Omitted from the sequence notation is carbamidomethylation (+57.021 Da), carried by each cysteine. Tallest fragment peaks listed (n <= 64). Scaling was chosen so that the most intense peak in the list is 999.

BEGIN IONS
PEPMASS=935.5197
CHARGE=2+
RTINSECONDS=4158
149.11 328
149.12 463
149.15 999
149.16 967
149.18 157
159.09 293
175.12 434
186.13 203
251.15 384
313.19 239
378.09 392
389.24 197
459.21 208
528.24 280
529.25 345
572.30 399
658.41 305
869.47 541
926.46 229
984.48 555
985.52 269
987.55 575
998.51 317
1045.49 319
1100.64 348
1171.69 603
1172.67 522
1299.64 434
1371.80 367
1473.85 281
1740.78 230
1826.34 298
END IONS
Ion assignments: 175.12 [y(1)]; 658.41 [y(5)]; 987.55 [y(8)]; 1100.64 [y(9)]; 1171.69 [y(10)]; 1371.80 [y(12)]; 998.51 [b(10)]
Top candidate: [Gln->pyro-Glu]-QTGKTSIAIDTIINQKR (highly likely)
Modified residues: cyclisation to pyroglutamate on the N-terminus
Mass error: -3.8 ppm
Intensity explained: 24%
Cleavages seen: 7 of 16
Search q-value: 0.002
Protein match: ATP synthase F(1) complex subunit alpha, mitochondrial (ATP5F1A, P25705)
Residues: 215-231

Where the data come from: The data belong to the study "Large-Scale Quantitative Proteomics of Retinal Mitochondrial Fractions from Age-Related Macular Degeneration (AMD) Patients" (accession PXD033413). Origin (species): Homo sapiens. Sample details: material: retinal pigment epithelium, organelle-enriched fraction; clinical group: no AMD (Minnesota Grading System stage 1). The digestion used trypsin. Measured on Orbitrap Fusion Lumos.